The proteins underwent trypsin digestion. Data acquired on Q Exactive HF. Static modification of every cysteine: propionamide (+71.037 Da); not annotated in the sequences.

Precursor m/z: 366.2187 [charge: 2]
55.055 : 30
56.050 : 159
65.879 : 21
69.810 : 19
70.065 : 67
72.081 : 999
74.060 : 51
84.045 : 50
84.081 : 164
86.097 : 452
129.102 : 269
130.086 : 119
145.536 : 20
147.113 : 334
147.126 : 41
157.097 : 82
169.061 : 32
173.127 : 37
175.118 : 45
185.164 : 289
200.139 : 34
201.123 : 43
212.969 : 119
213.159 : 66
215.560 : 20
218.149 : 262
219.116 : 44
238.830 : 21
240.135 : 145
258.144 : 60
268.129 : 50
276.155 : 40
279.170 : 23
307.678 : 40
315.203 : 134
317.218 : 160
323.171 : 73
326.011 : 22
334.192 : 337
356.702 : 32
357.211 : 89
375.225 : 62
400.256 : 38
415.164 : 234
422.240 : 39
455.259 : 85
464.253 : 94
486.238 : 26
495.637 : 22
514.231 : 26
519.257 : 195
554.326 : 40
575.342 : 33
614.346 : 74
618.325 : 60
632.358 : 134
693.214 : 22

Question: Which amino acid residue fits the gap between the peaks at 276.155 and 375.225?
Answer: The residue matching the gap of 99.070 is valine (V), residue mass 99.068.

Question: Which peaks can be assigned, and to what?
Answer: 72.081 (imm V), 147.113 (y1), 129.102 (a2), 84.081 (imm K-NH3), 240.135 (b3-H2O), 632.358 (y6), 130.086 (y1-NH3), 357.211 (b4), 157.097 (b2), 614.346 (y6-H2O), 375.225 (y3), 258.144 (b3), 74.060 (imm T), 84.045 (imm E-H2O), 276.155 (y2), 307.678 (y6-H2O 2+), 575.342 (y5), 279.170 (y5-H2O 2+)

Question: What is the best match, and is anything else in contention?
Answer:
#1 VGTVVEK: very strong